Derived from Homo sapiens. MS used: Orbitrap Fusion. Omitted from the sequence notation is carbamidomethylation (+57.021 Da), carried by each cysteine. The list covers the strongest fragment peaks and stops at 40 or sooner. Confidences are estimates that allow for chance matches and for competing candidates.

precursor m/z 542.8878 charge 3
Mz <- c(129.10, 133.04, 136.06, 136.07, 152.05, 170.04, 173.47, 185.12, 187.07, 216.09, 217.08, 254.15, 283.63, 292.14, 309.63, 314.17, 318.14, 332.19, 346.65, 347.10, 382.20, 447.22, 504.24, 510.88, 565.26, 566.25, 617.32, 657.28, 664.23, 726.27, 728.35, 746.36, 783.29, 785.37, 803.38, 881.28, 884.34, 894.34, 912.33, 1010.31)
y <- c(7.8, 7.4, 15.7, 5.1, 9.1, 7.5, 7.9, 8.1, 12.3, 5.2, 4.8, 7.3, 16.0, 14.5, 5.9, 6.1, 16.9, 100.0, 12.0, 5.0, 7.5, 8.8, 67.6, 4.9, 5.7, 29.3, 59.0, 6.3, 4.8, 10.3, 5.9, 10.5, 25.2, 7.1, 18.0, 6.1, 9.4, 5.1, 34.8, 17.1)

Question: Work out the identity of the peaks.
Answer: 185.12 is y_1 +R(+10.01); 332.19 is y_2 +F; 447.22 is y_3 +D; 504.24 is y_4 +G; 617.32 is y_5 +L; 746.36 is y_6 +E; 803.38 is y_7 +G; 254.15 is b_2 +R(+10.01)S; 382.20 is b_3 +Q; 664.23 is b_5 +S(+79.97)D; 881.28 is b_7 +CG; 1010.31 is b_8 +E; 728.35 is y_6-H2O; 785.37 is y_7-H2O; 566.25 is b_5-H3PO4; 283.63 is b_5-H3PO4++; 726.27 is b_6-H3PO4; 783.29 is b_7-H3PO4; 912.33 is b_8-H3PO4; 187.07 is internal GE; 347.10 is internal CGE; 133.04 is imm(C(cam))

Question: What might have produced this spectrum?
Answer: R(+10.01)SQS(+79.97)DCGELGDFR(+10.01) [98%]

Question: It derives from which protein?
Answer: CapZ-interacting protein (RCSD1, Q6JBY9), residues 176 to 188.

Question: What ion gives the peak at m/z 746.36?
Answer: m/z 746.36 is y_6: the last 6 residues (ELGDFR), charge 1+.

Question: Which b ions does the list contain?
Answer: b2, b3, b5, b7 and b8.